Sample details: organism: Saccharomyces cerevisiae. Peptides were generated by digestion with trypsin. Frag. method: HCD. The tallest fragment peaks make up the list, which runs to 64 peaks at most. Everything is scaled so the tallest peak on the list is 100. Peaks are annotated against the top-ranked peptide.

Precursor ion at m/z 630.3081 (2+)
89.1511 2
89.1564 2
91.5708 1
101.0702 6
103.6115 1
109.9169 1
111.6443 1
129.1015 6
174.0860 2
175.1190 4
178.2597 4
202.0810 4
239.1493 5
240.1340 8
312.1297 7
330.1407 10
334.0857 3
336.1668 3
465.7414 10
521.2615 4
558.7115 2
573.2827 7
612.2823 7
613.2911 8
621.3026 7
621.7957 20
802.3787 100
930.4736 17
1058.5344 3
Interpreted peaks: 175.1190 y1 +R, 802.3787 y7, 930.4736 y8 +K, 465.7414 y8^2, 1058.5344 y9 +Q, 573.2827 y10^2 +S, 202.0810 b2 +NS, 330.1407 b3 +Q, 521.2615 y9-NH3^2, 312.1297 b3-H2O, 174.0860 a2, 621.3026 precursor-H2O^2, 621.7957 precursor-NH3^2, 101.0702 Imm-Q
Matches:
1) NSQKPNNSQSR [99%]
Modifications: none
Chemical formula: C48H82N20O20
Intensity explained: 79%
Backbone bonds with an ion: 5 of 10
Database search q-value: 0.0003
Neutral mass: 1258.602 Da
Order not shown by the fragments: P5-S10